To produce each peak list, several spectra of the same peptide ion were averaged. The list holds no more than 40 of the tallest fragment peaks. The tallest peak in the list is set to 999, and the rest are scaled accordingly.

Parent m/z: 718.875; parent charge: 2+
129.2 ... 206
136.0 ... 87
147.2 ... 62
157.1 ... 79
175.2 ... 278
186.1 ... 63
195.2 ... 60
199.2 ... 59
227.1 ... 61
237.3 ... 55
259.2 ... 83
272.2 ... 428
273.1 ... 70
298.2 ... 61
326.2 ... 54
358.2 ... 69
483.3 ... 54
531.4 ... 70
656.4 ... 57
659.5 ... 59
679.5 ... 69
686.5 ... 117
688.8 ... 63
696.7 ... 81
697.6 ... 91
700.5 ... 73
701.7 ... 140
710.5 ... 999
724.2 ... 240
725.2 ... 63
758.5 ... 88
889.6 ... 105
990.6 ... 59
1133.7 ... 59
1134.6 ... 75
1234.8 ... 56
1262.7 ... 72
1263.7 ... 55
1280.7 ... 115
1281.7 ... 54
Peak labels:
175.2  y1 +R
679.5  y6
1133.7  y10
1280.7  y11 +F
531.4  b4
659.5  b5 +Q
758.5  b6 +V
889.6  b7 +M
990.6  b8 +T
1134.6  b10 +SG
157.1  y1-H2O
129.2  a1
1234.8  a11
1281.7  y11 isotope
First choice: RFLNQVMTSGQR (near certain)
PTMs: none
Elemental formula: C60H101N21O18S
Monoisotopic mass: 1435.7354 Da
Matched intensity: 29%
Stretches of unproven order: L3-N4, S9-G10

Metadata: Species of origin: Zea mays. Fragmentation was carried out by HCD. Fragment masses are of low resolution, good to about 0.5 m/z.